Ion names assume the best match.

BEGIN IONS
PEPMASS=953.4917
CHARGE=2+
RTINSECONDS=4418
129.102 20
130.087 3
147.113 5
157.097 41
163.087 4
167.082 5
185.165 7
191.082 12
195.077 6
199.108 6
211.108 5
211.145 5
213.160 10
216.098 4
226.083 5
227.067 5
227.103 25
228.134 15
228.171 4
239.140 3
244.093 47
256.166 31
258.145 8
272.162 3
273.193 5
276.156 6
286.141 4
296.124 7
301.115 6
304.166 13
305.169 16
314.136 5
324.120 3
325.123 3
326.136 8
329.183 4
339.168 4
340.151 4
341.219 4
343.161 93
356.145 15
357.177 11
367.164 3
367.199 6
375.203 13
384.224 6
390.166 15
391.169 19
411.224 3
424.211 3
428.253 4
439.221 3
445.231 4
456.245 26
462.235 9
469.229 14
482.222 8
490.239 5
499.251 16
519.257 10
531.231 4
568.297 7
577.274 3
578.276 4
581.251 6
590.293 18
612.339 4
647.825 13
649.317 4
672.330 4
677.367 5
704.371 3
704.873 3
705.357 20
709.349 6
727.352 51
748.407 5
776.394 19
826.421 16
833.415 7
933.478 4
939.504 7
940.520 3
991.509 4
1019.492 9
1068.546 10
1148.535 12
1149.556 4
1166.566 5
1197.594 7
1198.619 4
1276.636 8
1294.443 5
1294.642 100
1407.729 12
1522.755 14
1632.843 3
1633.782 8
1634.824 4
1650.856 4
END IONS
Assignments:
- a1, 129.10
- y1-17, 130.09
- y1, 147.11
- b1, 157.10
- internal LV-28, 185.17
- internal PE-28, 199.11
- internal LP, 211.15
- internal LV, 213.16
- internal QD-28, 216.10
- internal PE, 227.10
- internal VQ, 228.13
- a2, 228.17
- internal QD, 244.09
- b2, 256.17
- y2-18, 258.15
- y2, 276.16
- internal VQD, 343.16
- internal PEE, 356.15
- internal QDL, 357.18
- b3-17, 367.20
- b3, 384.22
- internal VQDL, 456.25
- y3, 462.24
- internal LPEE, 469.23
- b4-17, 482.22
- b4, 499.25
- y4, 519.26
- internal PEELV, 568.30
- y5, 590.29
- b5, 612.34
- y11^2, 647.83
- y12^2, 704.37
- y12^2 iso1, 704.87
- internal PEELVH, 705.36
- y6, 727.35
- y7, 826.42
- y8, 939.50
- y9, 1068.55
- y10, 1197.59
- y11-18, 1276.64
- y11, 1294.64
- y12, 1407.73
- y13, 1522.76
- y14-17, 1633.78
Proposed peptide: [Carbamyl]-LVQDLPEELVHAGWEK
Conf.: 0.99
PTMs: carbamylation on the N-terminus; Mass error: +2.9 ppm; Bonds covered: 15 of 15; Neutral mass: 1904.969 Da

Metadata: The sample under study is from Homo sapiens. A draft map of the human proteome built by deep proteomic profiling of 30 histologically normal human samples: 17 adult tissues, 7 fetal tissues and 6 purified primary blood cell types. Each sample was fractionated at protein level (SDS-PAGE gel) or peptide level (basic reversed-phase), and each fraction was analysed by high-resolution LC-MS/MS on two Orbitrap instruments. The peptides result from digestion with trypsin. The fragmentation method was HCD.